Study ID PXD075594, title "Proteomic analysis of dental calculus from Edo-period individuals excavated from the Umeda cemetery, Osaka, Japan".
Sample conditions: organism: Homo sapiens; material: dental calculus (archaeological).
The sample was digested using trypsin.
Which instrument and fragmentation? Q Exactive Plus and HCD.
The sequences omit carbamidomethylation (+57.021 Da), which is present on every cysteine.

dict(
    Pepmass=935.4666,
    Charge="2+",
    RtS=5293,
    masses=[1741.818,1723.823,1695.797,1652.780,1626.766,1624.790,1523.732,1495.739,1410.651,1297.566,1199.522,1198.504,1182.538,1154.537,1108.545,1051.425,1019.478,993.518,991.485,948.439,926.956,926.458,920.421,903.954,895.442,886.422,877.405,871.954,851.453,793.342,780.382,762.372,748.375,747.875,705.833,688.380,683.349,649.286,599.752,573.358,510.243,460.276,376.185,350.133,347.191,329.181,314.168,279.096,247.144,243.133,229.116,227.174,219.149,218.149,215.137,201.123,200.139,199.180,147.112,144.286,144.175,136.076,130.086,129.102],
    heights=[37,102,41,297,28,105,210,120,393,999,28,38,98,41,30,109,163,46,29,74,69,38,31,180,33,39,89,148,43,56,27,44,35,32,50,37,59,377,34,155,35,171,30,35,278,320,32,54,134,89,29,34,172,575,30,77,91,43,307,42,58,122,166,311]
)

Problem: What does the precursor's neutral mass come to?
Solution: Result 1868.919 Da; calc: (m/z − 1.00728) × 2.

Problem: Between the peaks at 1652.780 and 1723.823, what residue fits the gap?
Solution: Delta = 71.043; match: alanine (A) (residue mass 71.037).

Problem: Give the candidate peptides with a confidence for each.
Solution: VFEETRDAAYN[Deamidated]IIEAK [99%]

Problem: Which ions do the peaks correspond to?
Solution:
y1-H2O: 129.102
y1-NH3: 130.086
immonium Y: 136.076
y1: 147.112
internal II-CO: 199.180
y2-H2O: 200.139
y2-NH3: 201.123
internal IE-CO: 215.137
y2: 218.149
a2: 219.149
internal II: 227.174
internal N[Deamidated]I: 229.116
internal IE: 243.133
b2: 247.144
internal YN[Deamidated]: 279.096
internal IEA: 314.168
y3-H2O: 329.181
y3: 347.191
internal AYN[Deamidated]: 350.133
b3: 376.185
y4: 460.276
b9++: 510.243
y5: 573.358
b11++: 649.286
y12++: 683.349
y6: 688.380
b12++: 705.833
y13++: 747.875
y13++ isotope: 748.375
b6: 762.372
y7: 851.453
b7: 877.405
parent-H2O++: 926.458
parent-NH3++: 926.956
b8: 948.439
a9: 991.485
y9: 993.518
b9: 1019.478
y10: 1108.545
a10: 1154.537
b10: 1182.538
b11: 1297.566
b12: 1410.651
a13: 1495.739
b13: 1523.732
a14: 1624.790
b14: 1652.780
b15: 1723.823

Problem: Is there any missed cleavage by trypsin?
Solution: 1 missed: after R6.